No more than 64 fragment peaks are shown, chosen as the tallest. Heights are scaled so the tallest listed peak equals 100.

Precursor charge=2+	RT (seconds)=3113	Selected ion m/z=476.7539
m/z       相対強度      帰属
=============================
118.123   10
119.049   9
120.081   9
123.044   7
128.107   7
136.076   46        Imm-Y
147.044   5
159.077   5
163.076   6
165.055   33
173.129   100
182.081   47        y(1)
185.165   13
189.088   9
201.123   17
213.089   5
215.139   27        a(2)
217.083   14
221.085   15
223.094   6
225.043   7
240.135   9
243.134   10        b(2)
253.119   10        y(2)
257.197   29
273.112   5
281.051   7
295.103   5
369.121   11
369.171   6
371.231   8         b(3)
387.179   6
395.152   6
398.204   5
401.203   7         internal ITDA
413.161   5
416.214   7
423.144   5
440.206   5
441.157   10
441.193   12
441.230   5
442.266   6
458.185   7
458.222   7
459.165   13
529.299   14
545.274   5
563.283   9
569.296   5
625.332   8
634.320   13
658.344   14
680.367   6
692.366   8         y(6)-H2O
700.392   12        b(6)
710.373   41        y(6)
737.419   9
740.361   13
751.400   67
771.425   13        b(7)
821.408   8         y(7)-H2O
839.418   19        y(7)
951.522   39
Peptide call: LEKITDAY 99%
Formula: C43H69N9O15
Theoretical neutral mass: 951.4913 Da
Precursor error: +2.0 ppm
Cleavages seen: 5 of 7
Protein: Pre-mRNA-processing-splicing factor 8 (PRPF8, Q6P2Q9)
Species: Homo sapiens
Observed mass: 951.493 Da
Residues the ladder does not order: I4-D6

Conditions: The sample derives from Homo sapiens. Enzyme field: none; sample not digested. The spectra were recorded on Orbitrap Ascend.